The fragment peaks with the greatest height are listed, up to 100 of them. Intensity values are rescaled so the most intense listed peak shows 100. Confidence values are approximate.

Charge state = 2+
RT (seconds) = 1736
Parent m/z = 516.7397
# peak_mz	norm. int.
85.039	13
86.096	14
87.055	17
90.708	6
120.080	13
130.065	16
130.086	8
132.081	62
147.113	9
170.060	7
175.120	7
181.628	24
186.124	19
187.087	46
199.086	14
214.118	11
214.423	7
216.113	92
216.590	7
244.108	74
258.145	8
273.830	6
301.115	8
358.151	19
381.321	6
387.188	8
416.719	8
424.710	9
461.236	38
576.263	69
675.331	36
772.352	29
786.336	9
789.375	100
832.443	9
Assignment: GWNVDGQEK
ID confidence: 0.99
Elemental formula: C44H65N13O16; Mass error: -2.3 ppm; Matched intensity: 66%; Cleavages seen: 5 of 8; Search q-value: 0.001
Interpreted peaks: {"87.06": "imm(N)", "130.09": "y1-NH3", "147.11": "y1", "186.12": "int NV-CO", "214.12": "int NV", "216.11": "a2", "244.11": "b2", "258.15": "y2-H2O", "301.12": "int DGQ", "358.15": "b3", "387.19": "y3-NH3", "461.24": "y4", "576.26": "y5", "675.33": "y6", "772.35": "y7-NH3", "789.38": "y7"}

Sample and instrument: Sample from Arabidopsis thaliana. Conditions of this sample: genotype: DCS2 overexpression (YFP tag); treatment: immunoprecipitation bait DCS2 (YFP tag). Peptides were produced with trypsin as the protease. The measurements used Orbitrap Fusion as the mass spectrometer and HCD for fragmentation.